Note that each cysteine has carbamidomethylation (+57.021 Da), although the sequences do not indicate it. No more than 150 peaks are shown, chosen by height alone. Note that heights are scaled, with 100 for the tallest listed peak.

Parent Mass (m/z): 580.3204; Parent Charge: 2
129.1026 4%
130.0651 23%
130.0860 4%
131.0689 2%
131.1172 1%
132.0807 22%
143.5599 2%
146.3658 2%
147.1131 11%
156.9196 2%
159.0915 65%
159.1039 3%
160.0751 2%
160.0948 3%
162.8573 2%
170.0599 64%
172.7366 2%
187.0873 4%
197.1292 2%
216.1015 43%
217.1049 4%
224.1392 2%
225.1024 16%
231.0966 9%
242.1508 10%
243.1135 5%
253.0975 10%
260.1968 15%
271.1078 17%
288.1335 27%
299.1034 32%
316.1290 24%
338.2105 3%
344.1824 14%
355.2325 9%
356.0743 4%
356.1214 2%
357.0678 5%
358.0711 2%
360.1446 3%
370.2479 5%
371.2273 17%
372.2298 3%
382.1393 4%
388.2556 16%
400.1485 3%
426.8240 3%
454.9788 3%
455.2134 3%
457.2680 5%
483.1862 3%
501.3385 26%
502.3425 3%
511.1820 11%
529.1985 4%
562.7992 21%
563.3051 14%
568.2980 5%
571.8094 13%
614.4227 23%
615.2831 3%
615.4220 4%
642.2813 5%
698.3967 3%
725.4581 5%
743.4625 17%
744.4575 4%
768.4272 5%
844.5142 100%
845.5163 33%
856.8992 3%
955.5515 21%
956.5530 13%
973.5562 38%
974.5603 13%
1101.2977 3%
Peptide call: WETELLQLK
Probability correct: 0.99
Other possibilities: -
Mods: none | Molecular formula: C54H86N12O16 | Mass error: -1.9 ppm | Bond coverage: 8 of 8 | Order not shown by the fragments: none
Identified fragments:
147.1131 y1
260.1968 y2
388.2556 y3
501.3385 y4
614.4227 y5
743.4625 y6
844.5142 y7
973.5562 y8
316.1290 b2
129.1026 y1-H2O
130.0860 y1-NH3
370.2479 y3-H2O
371.2273 y3-NH3
725.4581 y6-H2O
955.5515 y8-H2O
288.1335 a2
571.8094 precursor-NH3++
231.0966 internal ET
242.1508 internal LQ
344.1824 internal TEL
355.2325 internal LLQ
457.2680 internal TELL
159.0915 immonium W
160.0948 immonium W isotope
372.2298 y3-NH3 isotope
502.3425 y4 isotope
615.4220 y5 isotope
845.5163 y7 isotope
956.5530 y8-H2O isotope
974.5603 y8 isotope

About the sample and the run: This sample is of Homo sapiens origin. Precursor fragmentation: HCD.